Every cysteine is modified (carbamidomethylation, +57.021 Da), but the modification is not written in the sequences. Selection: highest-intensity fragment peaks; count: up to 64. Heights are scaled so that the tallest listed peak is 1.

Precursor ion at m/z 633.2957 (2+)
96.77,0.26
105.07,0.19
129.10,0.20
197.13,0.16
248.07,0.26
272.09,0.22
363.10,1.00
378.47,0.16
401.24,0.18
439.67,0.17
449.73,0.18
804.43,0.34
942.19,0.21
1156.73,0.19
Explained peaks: y7 = 804.43; b2 = 248.07; b3 = 363.10; y1-H2O = 129.10; int VP = 197.13
Candidate sequences:
- SCDVPVFENAK (strong, 90%)
Modifications: only the fixed ones | Molecular formula: C54H84N14O19S | Calculated mass: 1264.5758 Da | Mass error: +0.8 ppm | Matched intensity: 53% | Source protein: Complement factor H-related 4 (Cfhr4, A0A0G2K975) | Residues: 211-221 | Organism: Rattus norvegicus | Precursor neutral mass: 1264.577 Da | Stretches of unproven order: S1-C2, P5-K11

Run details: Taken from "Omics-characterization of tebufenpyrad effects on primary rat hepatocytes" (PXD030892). The sample is from Rattus norvegicus. Recorded for this sample: treatment: vehicle (DMSO); dose: 0 µM (1% DMSO); time: 24 h. Proteolytic enzyme: trypsin. The instrument used was Q Exactive.